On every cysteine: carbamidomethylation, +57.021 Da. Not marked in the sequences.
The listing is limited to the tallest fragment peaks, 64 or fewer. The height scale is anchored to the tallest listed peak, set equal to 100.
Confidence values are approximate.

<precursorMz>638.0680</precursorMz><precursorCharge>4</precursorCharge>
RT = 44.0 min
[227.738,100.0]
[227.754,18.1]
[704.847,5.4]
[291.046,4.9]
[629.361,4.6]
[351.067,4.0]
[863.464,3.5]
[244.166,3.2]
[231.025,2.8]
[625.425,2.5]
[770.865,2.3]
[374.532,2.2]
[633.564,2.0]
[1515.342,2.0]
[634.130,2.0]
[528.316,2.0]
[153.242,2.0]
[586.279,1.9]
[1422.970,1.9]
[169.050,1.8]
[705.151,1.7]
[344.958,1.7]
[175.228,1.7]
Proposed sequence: TPGTWSHITEQIGMFSFTGLNPK
Confidence in the match: 0.60
Fragment matches:
m/z 244.166: y(2)
m/z 528.316: y(5)
m/z 629.361: y(6)
m/z 633.564: p-H2O++++
m/z 704.847: b(13)++
m/z 863.464: y(8)

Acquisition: Cleavage enzyme: trypsin. Tandem mass spectra were obtained by HCD.